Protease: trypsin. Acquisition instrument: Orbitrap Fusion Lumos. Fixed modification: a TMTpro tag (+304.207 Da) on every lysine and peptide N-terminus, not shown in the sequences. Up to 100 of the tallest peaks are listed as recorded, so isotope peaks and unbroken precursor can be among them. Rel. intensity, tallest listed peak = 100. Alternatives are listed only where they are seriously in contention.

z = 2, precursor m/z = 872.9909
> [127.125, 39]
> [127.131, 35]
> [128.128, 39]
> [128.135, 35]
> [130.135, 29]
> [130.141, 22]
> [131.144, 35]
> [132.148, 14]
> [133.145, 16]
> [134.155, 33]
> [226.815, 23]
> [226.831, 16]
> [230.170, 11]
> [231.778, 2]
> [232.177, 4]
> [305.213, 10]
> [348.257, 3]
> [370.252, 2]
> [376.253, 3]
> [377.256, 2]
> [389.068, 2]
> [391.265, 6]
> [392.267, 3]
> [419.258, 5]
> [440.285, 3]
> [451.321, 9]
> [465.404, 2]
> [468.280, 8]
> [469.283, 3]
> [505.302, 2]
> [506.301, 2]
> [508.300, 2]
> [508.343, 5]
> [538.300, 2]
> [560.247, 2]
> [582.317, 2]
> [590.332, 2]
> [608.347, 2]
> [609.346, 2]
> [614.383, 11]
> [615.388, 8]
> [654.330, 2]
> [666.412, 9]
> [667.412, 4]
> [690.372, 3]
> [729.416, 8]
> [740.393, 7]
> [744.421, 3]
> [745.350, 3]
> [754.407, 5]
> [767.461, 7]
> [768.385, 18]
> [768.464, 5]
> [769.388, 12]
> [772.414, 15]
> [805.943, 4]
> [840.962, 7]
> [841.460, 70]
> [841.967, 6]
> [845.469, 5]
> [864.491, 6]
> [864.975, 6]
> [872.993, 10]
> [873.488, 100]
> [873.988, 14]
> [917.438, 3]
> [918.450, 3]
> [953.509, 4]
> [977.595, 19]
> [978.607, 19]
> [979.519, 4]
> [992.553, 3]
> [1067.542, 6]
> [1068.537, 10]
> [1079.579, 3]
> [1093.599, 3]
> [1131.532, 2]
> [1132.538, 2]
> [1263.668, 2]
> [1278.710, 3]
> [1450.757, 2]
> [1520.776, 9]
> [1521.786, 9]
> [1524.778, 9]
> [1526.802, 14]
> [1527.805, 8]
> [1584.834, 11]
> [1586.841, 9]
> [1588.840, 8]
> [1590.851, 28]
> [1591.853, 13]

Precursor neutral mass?
With 1.00728 as the proton mass, (m/z − 1.00728) × 2 = 1743.967 Da.

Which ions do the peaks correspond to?
451.32 y1 +K, 508.34 y2 +G, 666.41 y4 +GT, 767.46 y5 +T, 977.60 y7 +PL, 468.28 b1 +Y, 582.32 b2 +N, 768.39 b4 +GE, 1079.58 b7 +PLT, 440.29 a1, 740.39 a4, 864.49 p-NH3++, 872.99 p++, 305.21 whole tag, 127.13 reporter ion, 127.13 reporter ion, 128.13 reporter ion, 128.14 reporter ion, 130.14 reporter ion, 130.14 reporter ion, 131.14 reporter ion, 132.15 reporter ion, 133.15 reporter ion, 134.16 reporter ion, 469.28 b1 isotope, 667.41 y4 isotope, 768.46 y5 isotope, 769.39 b4 isotope, 978.61 y7 isotope

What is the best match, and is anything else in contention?
YNGEPLTGTGK - 99%

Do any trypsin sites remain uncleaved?
No, none.

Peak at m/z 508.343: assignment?
m/z 508.343 represents y2, namely the last 2 residues (GK), charge 1+.

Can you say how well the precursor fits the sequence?
The error is +1.1 ppm relative to the theoretical m/z of 872.9899.